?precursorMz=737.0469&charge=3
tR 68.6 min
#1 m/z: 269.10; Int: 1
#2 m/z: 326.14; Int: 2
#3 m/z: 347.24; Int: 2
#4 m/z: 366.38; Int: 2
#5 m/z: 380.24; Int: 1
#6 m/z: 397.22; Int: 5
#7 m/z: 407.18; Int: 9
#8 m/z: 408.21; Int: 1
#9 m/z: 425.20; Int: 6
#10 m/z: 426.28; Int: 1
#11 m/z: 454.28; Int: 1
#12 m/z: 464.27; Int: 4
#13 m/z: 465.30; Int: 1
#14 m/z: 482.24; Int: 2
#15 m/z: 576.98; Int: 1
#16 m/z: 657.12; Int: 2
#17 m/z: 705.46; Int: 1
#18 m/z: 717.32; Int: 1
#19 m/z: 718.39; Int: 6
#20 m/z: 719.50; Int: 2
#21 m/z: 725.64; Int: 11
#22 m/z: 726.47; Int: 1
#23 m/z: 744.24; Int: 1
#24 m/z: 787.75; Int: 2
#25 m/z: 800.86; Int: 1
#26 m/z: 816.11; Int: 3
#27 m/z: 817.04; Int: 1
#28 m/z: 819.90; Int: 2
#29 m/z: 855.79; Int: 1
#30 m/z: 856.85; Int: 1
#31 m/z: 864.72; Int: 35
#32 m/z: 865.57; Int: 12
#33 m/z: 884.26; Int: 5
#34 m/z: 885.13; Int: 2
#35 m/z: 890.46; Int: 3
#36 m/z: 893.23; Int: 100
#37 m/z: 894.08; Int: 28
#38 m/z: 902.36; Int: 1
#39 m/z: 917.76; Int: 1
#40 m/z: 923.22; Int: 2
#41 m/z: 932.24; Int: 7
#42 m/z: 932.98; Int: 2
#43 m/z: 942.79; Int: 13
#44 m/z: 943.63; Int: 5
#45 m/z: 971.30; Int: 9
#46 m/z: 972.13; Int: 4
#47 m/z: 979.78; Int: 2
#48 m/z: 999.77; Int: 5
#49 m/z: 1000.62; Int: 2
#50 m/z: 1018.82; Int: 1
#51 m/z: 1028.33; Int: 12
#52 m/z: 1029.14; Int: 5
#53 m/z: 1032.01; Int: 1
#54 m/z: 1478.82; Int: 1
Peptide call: GPGGGVGPGSPVEMLADRLDLSK (near certain, 99%)
Mods: none | Chemical formula: C94H157N27O32S | Calculated monoisotopic mass: 2208.1209 Da | Error: -0.9 ppm | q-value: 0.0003
Ion assignments: 326.14 -> b(5) | 397.22 -> a(6) | 407.18 -> b(6)-H2O | 408.21 -> b(6)-H2O iso1 | 425.20 -> b(6) | 426.28 -> b(6) iso1 | 718.39 -> y(22) 3+ | 787.75 -> y(14) 2+ | 816.11 -> y(15) 2+ | 864.72 -> y(16) 2+ | 893.23 -> y(17) 2+ | 932.24 -> b(20) 2+ | 942.79 -> y(18) 2+ | 971.30 -> y(19) 2+ | 999.77 -> y(20) 2+ | 1028.33 -> y(21) 2+

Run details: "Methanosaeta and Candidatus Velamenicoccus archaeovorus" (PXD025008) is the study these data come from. Sample details: run type: fraction series; organism: Methanosaeta and Candidatus Velamenicoccus archaeovorus (enrichment culture); material: cells; medium: methanogenic medium with limonene as carbon source; extract: 10 000 S pellet (10kS cells); fraction: gel slice 10. Enzyme: trypsin. Instrument used: LTQ Orbitrap Velos. Fragmentation used: CID. MS2 resolution: low (0.5 m/z tolerance).